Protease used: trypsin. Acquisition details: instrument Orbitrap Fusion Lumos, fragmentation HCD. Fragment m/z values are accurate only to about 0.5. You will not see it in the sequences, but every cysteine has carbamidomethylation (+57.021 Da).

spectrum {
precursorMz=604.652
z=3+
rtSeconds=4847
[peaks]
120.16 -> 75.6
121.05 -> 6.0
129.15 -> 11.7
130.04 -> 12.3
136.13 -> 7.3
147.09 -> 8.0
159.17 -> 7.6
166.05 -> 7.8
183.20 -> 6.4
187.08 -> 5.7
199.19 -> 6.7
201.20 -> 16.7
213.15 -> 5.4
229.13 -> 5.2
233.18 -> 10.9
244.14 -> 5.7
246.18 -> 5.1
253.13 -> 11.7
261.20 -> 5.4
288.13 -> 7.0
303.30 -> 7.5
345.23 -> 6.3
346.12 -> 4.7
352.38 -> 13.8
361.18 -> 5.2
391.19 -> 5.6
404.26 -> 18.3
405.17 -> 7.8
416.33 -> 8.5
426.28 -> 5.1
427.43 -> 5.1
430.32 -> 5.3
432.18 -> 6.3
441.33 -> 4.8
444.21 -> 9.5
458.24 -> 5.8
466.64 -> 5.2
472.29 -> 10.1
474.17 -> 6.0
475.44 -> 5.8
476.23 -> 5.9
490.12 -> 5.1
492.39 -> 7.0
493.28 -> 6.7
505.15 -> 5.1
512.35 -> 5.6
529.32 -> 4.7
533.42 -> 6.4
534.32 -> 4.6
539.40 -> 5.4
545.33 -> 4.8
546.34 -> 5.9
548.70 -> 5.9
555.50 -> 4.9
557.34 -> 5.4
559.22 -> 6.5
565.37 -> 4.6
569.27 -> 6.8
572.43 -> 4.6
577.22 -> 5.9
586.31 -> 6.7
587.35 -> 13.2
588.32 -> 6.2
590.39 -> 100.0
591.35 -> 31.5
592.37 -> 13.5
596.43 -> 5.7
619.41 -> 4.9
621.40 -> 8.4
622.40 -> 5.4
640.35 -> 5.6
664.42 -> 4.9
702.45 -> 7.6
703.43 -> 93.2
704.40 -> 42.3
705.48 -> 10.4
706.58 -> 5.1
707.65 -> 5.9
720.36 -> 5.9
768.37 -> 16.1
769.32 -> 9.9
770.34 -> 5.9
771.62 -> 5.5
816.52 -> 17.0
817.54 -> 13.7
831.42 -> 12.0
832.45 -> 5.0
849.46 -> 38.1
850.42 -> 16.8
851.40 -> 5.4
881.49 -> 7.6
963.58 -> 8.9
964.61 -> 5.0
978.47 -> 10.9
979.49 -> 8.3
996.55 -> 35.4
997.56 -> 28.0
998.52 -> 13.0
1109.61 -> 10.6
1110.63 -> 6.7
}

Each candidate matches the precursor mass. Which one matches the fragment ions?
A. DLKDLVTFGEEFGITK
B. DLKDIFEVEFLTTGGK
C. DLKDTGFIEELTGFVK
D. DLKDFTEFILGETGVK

Option D.

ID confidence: 99%
Explained peaks:
147.09  y1
246.18  y2
303.30  y3
404.26  y4
533.42  y5
590.39  y6
703.43  y7
352.38  y7^2
816.52  y8
963.58  y9
229.13  b2
472.29  b4
619.41  b5
720.36  b6
849.46  b7
996.55  b8
1109.61  b9
640.35  b11^2
129.15  y1-H2O
831.42  b7-H2O
978.47  b8-H2O
201.20  a2
120.16  F immonium
591.35  y6 M+1
704.40  y7 M+1
850.42  b7 M+1
964.61  y9 M+1
979.49  b8-H2O M+1
997.56  b8 M+1
1110.63  b9 M+1